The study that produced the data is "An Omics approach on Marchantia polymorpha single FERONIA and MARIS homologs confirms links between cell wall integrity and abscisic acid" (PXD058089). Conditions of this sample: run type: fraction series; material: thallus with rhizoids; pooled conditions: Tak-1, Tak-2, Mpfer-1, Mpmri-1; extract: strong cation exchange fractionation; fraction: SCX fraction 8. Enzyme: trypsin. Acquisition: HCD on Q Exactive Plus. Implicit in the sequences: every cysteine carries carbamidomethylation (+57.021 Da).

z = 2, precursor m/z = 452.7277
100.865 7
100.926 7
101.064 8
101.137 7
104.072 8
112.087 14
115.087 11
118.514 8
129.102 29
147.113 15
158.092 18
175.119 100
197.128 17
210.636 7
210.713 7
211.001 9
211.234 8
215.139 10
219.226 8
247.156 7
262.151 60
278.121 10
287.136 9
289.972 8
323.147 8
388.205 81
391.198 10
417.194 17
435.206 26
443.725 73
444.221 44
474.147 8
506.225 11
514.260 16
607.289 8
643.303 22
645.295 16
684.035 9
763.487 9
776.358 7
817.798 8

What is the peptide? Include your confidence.
ELRDESR
Reliability: 95%
Other possibilities: none close

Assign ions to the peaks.
175.119 is y1, 262.151 is y2, 391.198 is y3, 506.225 is y4, 388.205 is y6++, 514.260 is b4, 643.303 is b5, 158.092 is y1-NH3, 645.295 is y5-NH3, 323.147 is y5-NH3++, 215.139 is a2, 443.725 is precursor-H2O++, 444.221 is precursor-NH3++, 112.087 is immonium R-NH3